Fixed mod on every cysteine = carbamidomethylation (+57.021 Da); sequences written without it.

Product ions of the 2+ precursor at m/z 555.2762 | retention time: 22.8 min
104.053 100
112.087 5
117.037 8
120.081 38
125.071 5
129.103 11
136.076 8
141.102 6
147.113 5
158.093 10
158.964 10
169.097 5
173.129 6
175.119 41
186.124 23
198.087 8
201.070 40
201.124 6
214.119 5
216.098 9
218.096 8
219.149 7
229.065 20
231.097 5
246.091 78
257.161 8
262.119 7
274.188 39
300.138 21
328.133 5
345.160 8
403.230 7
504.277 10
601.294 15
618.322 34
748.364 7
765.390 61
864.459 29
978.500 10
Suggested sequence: MNVFNTEVR
Certainty: high, 99%
Also possible: none in contention
PTMs: none
Molecular formula: C47H76N14O15S
Calculated mass: 1108.5335 Da
Precursor mass error: +3.9 ppm
Cleavages seen: 8 of 8
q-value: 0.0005
Source protein: Sarcoplasmic/endoplasmic reticulum calcium ATPase 1 (Atp2a1, Q8R429)
Species: Mus musculus
Order taken from the database: none
Fragment matches: 104.05 [immonium M] | 112.09 [immonium R-NH3] | 120.08 [immonium F] | 158.09 [y1-NH3] | 175.12 [y1] | 186.12 [int. NV-CO] | 198.09 [int. NT-H2O] | 214.12 [int. NV] | 216.10 [int. NT] | 218.10 [a2] | 229.07 [b2-NH3] | 231.10 [int. TE] | 246.09 [b2] | 257.16 [y2-NH3] | 262.12 [int. FN] | 274.19 [y2] | 328.13 [b3-NH3] | 345.16 [b3] | 403.23 [y3] | 504.28 [y4] | 601.29 [y5-NH3] | 618.32 [y5] | 748.36 [y6-NH3] | 765.39 [y6] | 864.46 [y7] | 978.50 [y8]

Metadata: The sample was prepared from Mus musculus. Experimental condition: material: plantaris tendon; genotype: scleraxis mutant; treatment: mechanical overload; time: 7 days overload; extract: 4 M guanidine-HCl soluble fraction. Proteolysis: trypsin. Mass spectrometer: Q Exactive.